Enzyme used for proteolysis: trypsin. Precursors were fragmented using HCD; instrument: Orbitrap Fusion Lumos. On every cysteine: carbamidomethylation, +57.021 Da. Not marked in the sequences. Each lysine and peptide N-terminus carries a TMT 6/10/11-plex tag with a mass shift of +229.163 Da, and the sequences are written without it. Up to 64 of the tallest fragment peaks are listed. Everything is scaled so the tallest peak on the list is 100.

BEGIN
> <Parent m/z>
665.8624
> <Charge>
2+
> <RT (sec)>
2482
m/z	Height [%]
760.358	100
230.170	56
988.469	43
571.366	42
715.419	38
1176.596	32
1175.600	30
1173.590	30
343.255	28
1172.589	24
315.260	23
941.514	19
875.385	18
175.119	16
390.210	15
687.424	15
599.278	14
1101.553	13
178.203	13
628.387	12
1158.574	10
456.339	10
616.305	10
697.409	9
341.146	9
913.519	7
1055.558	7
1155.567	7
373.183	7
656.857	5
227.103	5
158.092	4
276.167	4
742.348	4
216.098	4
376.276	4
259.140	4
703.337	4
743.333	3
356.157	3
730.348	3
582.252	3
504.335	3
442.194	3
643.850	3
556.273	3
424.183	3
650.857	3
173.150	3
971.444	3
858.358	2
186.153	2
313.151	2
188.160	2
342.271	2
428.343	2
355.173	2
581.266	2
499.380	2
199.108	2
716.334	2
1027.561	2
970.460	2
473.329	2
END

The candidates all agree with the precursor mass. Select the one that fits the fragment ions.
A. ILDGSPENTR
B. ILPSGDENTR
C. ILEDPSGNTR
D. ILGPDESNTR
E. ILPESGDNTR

ILDGSPENTR (A).

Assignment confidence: high, 99%
Assignments:
760.358: y7
230.170: intact tag
988.469: y9
571.366: b3
715.419: b5
343.255: b1
315.260: a1
941.514: b7
875.385: y8
175.119: y1
390.210: y3
687.424: a5
599.278: y5-NH3
628.387: b4
456.339: b2
616.305: y5
697.409: b5-H2O
341.146: internal PEN
913.519: a7
1055.558: b8
373.183: y3-NH3
656.857: parent-H2O++
227.103: internal PE
158.092: y1-NH3
276.167: y2
742.348: y7-H2O
216.098: internal NT
259.140: y2-NH3
703.337: y6
743.333: y7-NH3
442.194: internal PENT
971.444: y9-NH3
858.358: y8-NH3
428.343: a2
199.108: internal PE-CO
1027.561: a8
970.460: y9-H2O